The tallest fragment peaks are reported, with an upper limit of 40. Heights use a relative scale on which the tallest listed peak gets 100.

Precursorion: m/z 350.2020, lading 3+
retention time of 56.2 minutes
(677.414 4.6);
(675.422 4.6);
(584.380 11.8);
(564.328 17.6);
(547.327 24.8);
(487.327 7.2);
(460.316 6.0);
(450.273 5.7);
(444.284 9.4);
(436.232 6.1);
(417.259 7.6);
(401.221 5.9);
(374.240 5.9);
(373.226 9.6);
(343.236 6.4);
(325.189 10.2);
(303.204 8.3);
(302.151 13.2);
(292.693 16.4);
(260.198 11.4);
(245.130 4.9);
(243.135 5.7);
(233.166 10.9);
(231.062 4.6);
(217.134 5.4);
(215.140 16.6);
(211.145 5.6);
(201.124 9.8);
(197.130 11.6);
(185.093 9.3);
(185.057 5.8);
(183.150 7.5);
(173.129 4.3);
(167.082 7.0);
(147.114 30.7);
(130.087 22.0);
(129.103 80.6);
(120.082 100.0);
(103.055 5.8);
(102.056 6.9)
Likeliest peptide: LEMKPFGVK
Estimated confidence: 0.99
Modifications: none
Share of listed intensity explained: 61%
Protein: Acylglycerone-phosphate reductase (AYR1, A0A1D8PJ12)
Protein positions: 166-174
Measured neutral mass: 1047.584 Da
Residues the ladder does not order: L1-E2, G7-V8
Fragment ions:
(677.414 4.6) = none;
(675.422 4.6) = y6;
(584.380 11.8) = none;
(564.328 17.6) = none;
(547.327 24.8) = y5;
(487.327 7.2) = none;
(460.316 6.0) = none;
(450.273 5.7) = y4;
(444.284 9.4) = none;
(436.232 6.1) = none;
(417.259 7.6) = none;
(401.221 5.9) = internal-PFGV;
(374.240 5.9) = none;
(373.226 9.6) = internal-KPF;
(343.236 6.4) = none;
(325.189 10.2) = none;
(303.204 8.3) = y3;
(302.151 13.2) = internal-PFG;
(292.693 16.4) = none;
(260.198 11.4) = none;
(245.130 4.9) = none;
(243.135 5.7) = b2;
(233.166 10.9) = none;
(231.062 4.6) = none;
(217.134 5.4) = none;
(215.140 16.6) = a2;
(211.145 5.6) = none;
(201.124 9.8) = none;
(197.130 11.6) = none;
(185.093 9.3) = none;
(185.057 5.8) = none;
(183.150 7.5) = none;
(173.129 4.3) = none;
(167.082 7.0) = none;
(147.114 30.7) = y1;
(130.087 22.0) = y1-NH3;
(129.103 80.6) = y1-H2O;
(120.082 100.0) = imm F;
(103.055 5.8) = none;
(102.056 6.9) = imm E

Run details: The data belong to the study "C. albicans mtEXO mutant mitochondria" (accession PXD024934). The sample was taken from Candida albicans. The sample: material: isolated mitochondria; extract: FASP trypsin digest. The peptides come from proteins digested with trypsin. Which instrument and fragmentation? LTQ Orbitrap Elite and HCD.